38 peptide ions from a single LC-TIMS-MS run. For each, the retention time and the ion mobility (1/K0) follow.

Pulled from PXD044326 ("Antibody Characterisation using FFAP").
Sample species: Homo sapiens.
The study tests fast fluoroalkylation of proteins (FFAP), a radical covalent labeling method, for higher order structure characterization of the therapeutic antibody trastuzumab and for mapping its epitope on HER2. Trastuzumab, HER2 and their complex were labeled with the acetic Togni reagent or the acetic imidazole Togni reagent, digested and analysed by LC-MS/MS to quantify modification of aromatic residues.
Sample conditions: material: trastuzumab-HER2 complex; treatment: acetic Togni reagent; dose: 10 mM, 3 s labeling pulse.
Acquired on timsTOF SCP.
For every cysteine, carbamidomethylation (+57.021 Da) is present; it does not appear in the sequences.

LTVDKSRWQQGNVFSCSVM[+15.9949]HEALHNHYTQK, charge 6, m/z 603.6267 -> 1/K0 0.845, RT 19.0 min
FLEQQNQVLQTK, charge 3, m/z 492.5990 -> 1/K0 0.775, RT 15.6 min
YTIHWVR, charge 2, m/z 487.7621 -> 1/K0 0.845, RT 19.3 min
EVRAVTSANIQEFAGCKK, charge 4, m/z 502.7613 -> 1/K0 0.825, RT 15.7 min
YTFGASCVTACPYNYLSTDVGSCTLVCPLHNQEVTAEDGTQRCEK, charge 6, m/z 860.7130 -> 1/K0 1.054, RT 29.4 min
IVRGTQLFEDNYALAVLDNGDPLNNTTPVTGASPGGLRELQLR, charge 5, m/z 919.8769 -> 1/K0 1.059, RT 34.0 min
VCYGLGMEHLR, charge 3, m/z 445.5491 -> 1/K0 0.809, RT 17.9 min
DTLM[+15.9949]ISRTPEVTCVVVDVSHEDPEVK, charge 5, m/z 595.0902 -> 1/K0 0.873, RT 26.8 min
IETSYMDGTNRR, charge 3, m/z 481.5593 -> 1/K0 0.797, RT 11.1 min
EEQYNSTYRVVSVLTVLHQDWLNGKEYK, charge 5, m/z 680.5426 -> 1/K0 0.900, RT 34.2 min
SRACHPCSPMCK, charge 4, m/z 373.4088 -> 1/K0 0.714, RT 7.8 min
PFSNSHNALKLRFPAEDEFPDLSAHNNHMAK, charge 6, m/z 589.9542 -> 1/K0 0.878, RT 24.3 min
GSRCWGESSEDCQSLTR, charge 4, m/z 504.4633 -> 1/K0 0.820, RT 12.2 min
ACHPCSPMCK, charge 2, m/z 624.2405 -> 1/K0 0.897, RT 8.1 min
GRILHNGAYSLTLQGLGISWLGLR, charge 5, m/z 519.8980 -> 1/K0 0.840, RT 34.2 min
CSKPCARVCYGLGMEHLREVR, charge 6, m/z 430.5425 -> 1/K0 0.786, RT 15.4 min
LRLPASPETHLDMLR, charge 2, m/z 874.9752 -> 1/K0 1.111, RT 23.5 min
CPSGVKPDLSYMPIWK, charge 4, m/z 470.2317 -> 1/K0 0.795, RT 27.7 min
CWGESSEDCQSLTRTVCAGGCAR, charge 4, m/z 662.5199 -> 1/K0 0.891, RT 17.1 min
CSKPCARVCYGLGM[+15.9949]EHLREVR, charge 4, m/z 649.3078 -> 1/K0 0.916, RT 13.0 min
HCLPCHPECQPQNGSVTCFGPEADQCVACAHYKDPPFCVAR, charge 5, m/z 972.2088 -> 1/K0 1.070, RT 22.7 min
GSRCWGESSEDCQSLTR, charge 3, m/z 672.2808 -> 1/K0 0.841, RT 12.1 min
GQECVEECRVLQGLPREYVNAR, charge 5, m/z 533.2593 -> 1/K0 0.817, RT 23.2 min
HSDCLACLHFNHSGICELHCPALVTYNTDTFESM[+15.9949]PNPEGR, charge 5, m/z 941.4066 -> 1/K0 0.940, RT 27.3 min
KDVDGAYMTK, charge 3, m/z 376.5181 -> 1/K0 0.724, RT 9.0 min
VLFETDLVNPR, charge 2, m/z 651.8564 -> 1/K0 0.972, RT 26.0 min
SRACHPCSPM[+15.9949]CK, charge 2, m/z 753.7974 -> 1/K0 0.976, RT 7.8 min
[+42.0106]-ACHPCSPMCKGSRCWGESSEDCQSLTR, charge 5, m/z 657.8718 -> 1/K0 0.845, RT 12.9 min
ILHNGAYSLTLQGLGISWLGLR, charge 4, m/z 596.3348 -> 1/K0 0.899, RT 36.8 min
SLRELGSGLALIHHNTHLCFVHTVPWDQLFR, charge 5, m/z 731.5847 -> 1/K0 0.963, RT 31.8 min
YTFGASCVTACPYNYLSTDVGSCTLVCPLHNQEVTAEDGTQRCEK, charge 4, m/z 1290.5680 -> 1/K0 1.137, RT 29.5 min
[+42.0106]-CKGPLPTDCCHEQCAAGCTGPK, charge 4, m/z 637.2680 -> 1/K0 0.892, RT 11.3 min
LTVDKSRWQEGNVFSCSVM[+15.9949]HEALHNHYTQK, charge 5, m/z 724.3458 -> 1/K0 0.929, RT 18.8 min
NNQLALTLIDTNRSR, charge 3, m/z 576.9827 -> 1/K0 0.870, RT 23.7 min
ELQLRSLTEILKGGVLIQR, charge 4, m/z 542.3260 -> 1/K0 0.874, RT 32.7 min
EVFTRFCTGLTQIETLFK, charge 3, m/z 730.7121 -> 1/K0 0.895, RT 34.6 min
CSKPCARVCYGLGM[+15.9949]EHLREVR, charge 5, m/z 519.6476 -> 1/K0 0.842, RT 13.0 min
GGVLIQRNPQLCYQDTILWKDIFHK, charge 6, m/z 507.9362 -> 1/K0 0.802, RT 31.5 min